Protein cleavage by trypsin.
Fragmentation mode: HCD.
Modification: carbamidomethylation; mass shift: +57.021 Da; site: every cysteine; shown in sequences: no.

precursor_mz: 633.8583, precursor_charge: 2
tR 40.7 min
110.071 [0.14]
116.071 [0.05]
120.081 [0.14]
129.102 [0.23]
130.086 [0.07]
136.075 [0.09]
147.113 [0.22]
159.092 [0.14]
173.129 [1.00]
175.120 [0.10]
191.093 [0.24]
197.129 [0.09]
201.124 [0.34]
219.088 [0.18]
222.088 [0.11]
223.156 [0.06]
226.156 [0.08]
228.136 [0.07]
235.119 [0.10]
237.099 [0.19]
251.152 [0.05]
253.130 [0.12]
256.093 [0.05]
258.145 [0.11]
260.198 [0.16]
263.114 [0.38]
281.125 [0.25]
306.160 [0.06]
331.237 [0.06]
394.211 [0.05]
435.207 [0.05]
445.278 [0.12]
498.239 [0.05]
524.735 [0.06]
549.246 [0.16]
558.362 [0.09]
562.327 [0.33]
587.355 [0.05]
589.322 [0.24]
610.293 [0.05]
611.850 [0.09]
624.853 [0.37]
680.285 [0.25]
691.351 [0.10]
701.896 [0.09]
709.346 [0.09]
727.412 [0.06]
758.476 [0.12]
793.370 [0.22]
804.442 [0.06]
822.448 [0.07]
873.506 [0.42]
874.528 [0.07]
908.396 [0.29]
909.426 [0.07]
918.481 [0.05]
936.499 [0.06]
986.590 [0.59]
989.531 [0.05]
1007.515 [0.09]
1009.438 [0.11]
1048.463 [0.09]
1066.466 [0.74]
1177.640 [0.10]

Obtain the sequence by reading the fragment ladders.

The precursor at m/z 633.8583 with charge 2+ has a neutral mass of 1265.702 Da.

y ions read from the C-terminal end; the starting point is water plus a proton (19.018):
y1 147.113: +128.095 = K
y2 260.198: +113.085 = L/I
y3 331.237: +71.039 = A
y4 445.278: +114.041 = N
y5 558.362: +113.084 = L/I
y7 758.476: +200.114 = a gap (could be L/I + S, or T + V, in either order)
y8 873.506: +115.030 = D
y9 986.590: +113.084 = L/I
Last y ion to whole peptide (MH+): 280.12 = a stretch that the mass alone does not identify

For the b series, read from the N-terminus and start from a proton (1.007):
b(n) 281.125: +280.118 = a stretch that the mass alone does not identify
b(n) 394.211: +113.086 = L/I
b(n) 610.293: +216.082 = a gap (could be D + T, or E + S, in either order)
b(n) 709.346: +99.053 = V
b(n) 822.448: +113.102 = L/I
b(n) 1007.515: +185.067 = a gap (could be A + N, or G + Q, in either order)
Beyond the last b ion, up to the whole peptide (MH+, less water): 241.18 = a gap (could be K + L/I, in either order)

Across the two ladders, b 610.293 to the complement of y 758.476: 101.05 = T

Sequence with mass gaps: [280.118 Da]LDTVLNALK. Leu and Ile weigh the same, so both are written L.

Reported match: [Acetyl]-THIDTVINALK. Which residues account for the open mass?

[Acetyl]-TH accounts for the 280.118 gap (calc. 280.117).
Whole peptide: calculated 1265.698 Da, measured 1265.702.

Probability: 99%
Assignments:
mz,ion
110.071,H immonium
116.071,a1
129.102,y1-H2O
130.086,y1-NH3
147.113,y1
253.130,a2
260.198,y2
263.114,b2-H2O
281.125,b2
331.237,y3
394.211,b3
445.278,y4
558.362,y5
562.327,y10++
610.293,b5
624.853,prec-H2O++
691.351,b6-H2O
709.346,b6
758.476,y7
822.448,b7
873.506,y8
918.481,b8-H2O
986.590,y9
1007.515,b9